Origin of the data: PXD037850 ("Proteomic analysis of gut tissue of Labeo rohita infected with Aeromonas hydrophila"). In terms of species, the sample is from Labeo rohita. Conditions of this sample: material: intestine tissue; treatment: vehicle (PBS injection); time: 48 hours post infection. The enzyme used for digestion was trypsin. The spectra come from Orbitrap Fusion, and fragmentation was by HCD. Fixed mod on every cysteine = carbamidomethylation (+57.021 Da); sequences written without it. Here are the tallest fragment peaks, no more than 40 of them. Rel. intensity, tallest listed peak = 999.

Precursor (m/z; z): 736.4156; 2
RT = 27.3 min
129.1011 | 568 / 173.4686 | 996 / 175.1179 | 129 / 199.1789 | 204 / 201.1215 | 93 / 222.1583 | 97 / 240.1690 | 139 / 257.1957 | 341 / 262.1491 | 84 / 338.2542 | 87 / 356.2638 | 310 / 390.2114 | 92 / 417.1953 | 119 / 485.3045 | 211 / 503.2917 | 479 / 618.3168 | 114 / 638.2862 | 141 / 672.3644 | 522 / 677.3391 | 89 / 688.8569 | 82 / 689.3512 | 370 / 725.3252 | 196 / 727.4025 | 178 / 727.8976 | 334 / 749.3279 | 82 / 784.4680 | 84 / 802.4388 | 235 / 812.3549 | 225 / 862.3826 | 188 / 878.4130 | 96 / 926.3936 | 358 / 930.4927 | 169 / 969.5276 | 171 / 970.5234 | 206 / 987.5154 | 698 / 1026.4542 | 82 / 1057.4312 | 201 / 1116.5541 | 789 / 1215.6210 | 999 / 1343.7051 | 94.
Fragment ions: y1 175.1179; y2 262.1491; y3 390.2114; y4 503.2917; y5 618.3168; y6 689.3512; y7 802.4388; y8 930.4927; y9 987.5154; y10 1116.5541; y11 1215.6210; y12 1343.7051; y12 2+ 672.3644; b2 257.1957; b3 356.2638; b4 485.3045; b9 969.5276; b2-NH3 240.1690; b3-H2O 338.2542; prec-H2O 2+ 727.4025; prec-NH3 2+ 727.8976; b9 isotope 970.5234
Top hit: KKVEGQLADLQSR (confidence 0.99)
Theoretical neutral mass: 1470.8154 Da
Error: +0.8 ppm
Explained intensity: 63%
Looks chimeric with: LSSEMNSSSASM[+15.9949]AR [z=2] - b2 201.1215; b4 417.1953; y6 638.2862; y7 725.3252; y8 812.3549; y9 926.3936; y10 1057.4312